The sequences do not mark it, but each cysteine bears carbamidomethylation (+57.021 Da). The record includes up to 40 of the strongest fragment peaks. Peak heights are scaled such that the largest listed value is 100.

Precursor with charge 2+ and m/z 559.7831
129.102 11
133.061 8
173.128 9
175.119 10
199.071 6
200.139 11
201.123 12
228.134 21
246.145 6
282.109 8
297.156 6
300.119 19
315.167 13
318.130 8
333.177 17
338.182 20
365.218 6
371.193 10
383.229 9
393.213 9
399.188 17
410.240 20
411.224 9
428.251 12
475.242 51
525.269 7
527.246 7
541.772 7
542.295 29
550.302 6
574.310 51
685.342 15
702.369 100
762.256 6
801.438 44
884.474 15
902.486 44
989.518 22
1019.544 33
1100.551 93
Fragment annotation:
- y(1), 175.12
- y(2), 338.18
- y(3), 475.24
- y(4), 574.31
- y(5), 702.37
- y(6), 801.44
- y(7), 902.49
- y(8), 989.52
- b(3), 318.13
- y(5)-NH3, 685.34
- y(7)-H2O, 884.47
- b(2)-H2O, 199.07
- b(3)-H2O, 300.12
- b(4)-H2O, 399.19
- b(5)-H2O, 527.25
- TV-CO internal, 173.13
- VQ-CO internal, 200.14
- TV internal, 201.12
- VQ internal, 228.13
- TVQV internal, 428.25
Peptide call: ESTVQVHYR
Match probability: 99%
Modifications: none
Formula: C48H75N15O16
Precursor mass error: +0.0 ppm
Share of listed intensity explained: 61%
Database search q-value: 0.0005
Protein match: T-cell surface glycoprotein CD3 delta chain (CD3D, P04234)
Residues: 83-91
Observed mass: 1117.552 Da
Stretches of unproven order: none

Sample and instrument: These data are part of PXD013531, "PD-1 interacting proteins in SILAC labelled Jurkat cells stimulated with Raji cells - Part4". Organism: Homo sapiens. Sample conditions: strain: Jurkat T cells with heavy-labelled Raji B cells; material: PD-1-OST affinity-purified complexes from cell lysate; extract: Strep-Tactin affinity purification. Proteins were proteolysed with trypsin. The mass spectrometer was Orbitrap Fusion Lumos. Note that fragments of known charge are reported as if singly charged.